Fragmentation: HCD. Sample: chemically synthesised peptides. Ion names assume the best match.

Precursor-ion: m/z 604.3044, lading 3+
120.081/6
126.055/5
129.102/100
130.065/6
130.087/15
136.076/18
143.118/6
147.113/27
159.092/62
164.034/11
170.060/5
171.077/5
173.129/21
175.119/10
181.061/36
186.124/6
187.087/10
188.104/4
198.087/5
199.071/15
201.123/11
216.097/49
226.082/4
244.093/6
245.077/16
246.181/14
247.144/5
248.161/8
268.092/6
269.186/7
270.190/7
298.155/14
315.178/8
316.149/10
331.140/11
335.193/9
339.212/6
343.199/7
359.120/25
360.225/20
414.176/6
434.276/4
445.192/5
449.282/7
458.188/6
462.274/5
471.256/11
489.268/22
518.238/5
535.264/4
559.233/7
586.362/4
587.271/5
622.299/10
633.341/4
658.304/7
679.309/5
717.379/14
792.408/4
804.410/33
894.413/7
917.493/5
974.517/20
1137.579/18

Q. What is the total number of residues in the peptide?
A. Residue count: 16.

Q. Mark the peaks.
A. 147.11 y1 +K | 246.18 y2 +V | 360.23 y3 +N | 489.27 y4 +E | 717.38 y6 +LD | 804.41 y7 +S | 917.49 y8 +I | 974.52 y9 +G | 1137.58 y10 +Y | 633.34 y11++ +K | 216.10 b2 +SQ | 894.41 b8 | 129.10 y1-H2O | 130.09 y1-NH3 | 343.20 y3-NH3 | 471.26 y4-H2O | 587.27 y5-NH3 | 198.09 b2-H2O | 199.07 b2-NH3 | 188.10 a2 | 173.13 int. IS-CO | 201.12 int. IS | 226.08 int. EN-H2O | 244.09 int. EN | 245.08 int. DE | 316.15 int. SLD | 331.14 int. SGW | 359.12 int. DEN | 445.19 int. SLDE | 458.19 int. DENV | 462.27 int. KYGI | 535.26 int. GWKY | 136.08 imm(Y) | 159.09 imm(W)

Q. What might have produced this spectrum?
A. SQSGWKYGISLDENVK (prob. 0.99)

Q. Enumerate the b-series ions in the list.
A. b2 and b8.